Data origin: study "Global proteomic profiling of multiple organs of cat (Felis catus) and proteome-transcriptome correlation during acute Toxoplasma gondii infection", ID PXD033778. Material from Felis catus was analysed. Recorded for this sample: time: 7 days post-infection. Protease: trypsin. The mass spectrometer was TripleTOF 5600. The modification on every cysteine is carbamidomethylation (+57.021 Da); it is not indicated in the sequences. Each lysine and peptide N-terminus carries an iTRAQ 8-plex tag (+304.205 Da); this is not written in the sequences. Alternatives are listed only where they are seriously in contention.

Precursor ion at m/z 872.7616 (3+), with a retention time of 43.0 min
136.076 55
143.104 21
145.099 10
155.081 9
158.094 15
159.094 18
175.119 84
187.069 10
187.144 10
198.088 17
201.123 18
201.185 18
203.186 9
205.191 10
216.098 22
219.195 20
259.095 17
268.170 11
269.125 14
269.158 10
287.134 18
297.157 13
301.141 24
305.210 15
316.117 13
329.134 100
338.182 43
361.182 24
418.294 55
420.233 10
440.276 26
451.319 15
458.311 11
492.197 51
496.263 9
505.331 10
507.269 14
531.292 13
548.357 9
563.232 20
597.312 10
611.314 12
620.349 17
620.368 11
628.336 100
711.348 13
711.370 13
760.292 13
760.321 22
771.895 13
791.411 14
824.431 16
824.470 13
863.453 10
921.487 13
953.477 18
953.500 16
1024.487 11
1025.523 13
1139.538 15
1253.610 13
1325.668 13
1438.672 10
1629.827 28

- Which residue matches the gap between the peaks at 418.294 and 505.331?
  Gap of 87.037 observed, consistent with residue mass 87.032 for serine (S).

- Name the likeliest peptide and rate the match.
  #1 ISDQDNDGTLNDAELNFFQR (confidence 0.90)

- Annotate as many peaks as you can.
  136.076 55 n/a
143.104 21 n/a
145.099 10 n/a
155.081 9 n/a
158.094 15 y1-NH3
159.094 18 n/a
175.119 84 y1
187.069 10 n/a
187.144 10 n/a
198.088 17 n/a
201.123 18 n/a
201.185 18 n/a
203.186 9 n/a
205.191 10 n/a
216.098 22 n/a
219.195 20 n/a
259.095 17 n/a
268.170 11 n/a
269.125 14 n/a
269.158 10 n/a
287.134 18 n/a
297.157 13 n/a
301.141 24 n/a
305.210 15 cleaved tag
316.117 13 n/a
329.134 100 n/a
338.182 43 n/a
361.182 24 n/a
418.294 55 b1
420.233 10 n/a
440.276 26 n/a
451.319 15 n/a
458.311 11 n/a
492.197 51 n/a
496.263 9 n/a
505.331 10 b2
507.269 14 n/a
531.292 13 n/a
548.357 9 n/a
563.232 20 n/a
597.312 10 y4
611.314 12 n/a
620.349 17 b3
620.368 11 n/a
628.336 100 n/a
711.348 13 y5
711.370 13 n/a
760.292 13 n/a
760.321 22 n/a
771.895 13 n/a
791.411 14 n/a
824.431 16 y6
824.470 13 n/a
863.453 10 b5
921.487 13 n/a
953.477 18 y7
953.500 16 n/a
1024.487 11 n/a
1025.523 13 n/a
1139.538 15 y9
1253.610 13 y10
1325.668 13 n/a
1438.672 10 n/a
1629.827 28 n/a

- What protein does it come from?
  Mitochondrial Rho GTPase (RHOT1, A0ABI8A565), residues 208 to 227.

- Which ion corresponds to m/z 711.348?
  Assignment for m/z 711.348: y5, i.e. the last 5 residues (NFFQR), charge 1+.